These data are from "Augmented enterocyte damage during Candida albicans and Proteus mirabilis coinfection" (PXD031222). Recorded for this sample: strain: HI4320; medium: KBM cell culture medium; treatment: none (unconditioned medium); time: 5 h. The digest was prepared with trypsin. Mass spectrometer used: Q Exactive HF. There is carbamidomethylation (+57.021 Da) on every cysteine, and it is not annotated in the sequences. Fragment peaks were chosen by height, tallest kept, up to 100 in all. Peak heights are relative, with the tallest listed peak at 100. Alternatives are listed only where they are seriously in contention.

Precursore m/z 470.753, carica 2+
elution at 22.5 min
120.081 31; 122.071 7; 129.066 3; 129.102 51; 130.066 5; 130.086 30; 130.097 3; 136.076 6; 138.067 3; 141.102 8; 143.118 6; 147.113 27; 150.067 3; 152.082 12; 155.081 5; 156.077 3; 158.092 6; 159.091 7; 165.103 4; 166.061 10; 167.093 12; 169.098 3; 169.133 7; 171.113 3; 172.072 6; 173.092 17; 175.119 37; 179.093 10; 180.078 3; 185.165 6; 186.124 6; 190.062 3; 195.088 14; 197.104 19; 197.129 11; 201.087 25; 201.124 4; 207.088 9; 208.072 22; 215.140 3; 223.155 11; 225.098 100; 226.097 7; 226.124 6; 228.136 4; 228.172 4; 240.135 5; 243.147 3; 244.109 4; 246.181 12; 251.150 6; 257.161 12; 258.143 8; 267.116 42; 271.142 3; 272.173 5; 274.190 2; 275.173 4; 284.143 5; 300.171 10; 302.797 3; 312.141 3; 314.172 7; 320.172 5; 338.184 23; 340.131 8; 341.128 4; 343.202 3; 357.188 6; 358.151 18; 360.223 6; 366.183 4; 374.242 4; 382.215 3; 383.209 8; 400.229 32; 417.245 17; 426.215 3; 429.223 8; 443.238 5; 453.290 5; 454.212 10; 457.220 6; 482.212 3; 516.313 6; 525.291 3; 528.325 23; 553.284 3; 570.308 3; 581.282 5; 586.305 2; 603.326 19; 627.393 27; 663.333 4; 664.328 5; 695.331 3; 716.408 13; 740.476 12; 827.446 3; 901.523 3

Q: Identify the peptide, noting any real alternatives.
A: SHIWGNVK
Chance of being right: 0.99
Also possible: none close

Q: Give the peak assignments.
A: 147.113 -> y1; 246.181 -> y2; 360.223 -> y3; 417.245 -> y4; 603.326 -> y5; 716.408 -> y6; 225.098 -> b2; 338.184 -> b3; 581.282 -> b5; 695.331 -> b6; 129.102 -> y1-H2O; 130.086 -> y1-NH3; 228.172 -> y2-H2O; 207.088 -> b2-H2O; 320.172 -> b3-H2O; 197.104 -> a2; 553.284 -> a5; 271.142 -> internal GNV; 358.151 -> internal WGN; 457.220 -> internal WGNV; 159.091 -> imm. W

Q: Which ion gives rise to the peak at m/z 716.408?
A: That's y6 at m/z 716.408, in other words the last 6 residues (IWGNVK), charge 1+.

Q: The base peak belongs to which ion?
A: Identity of m/z 225.098: b2 - the first 2 residues (SH), charge 1+.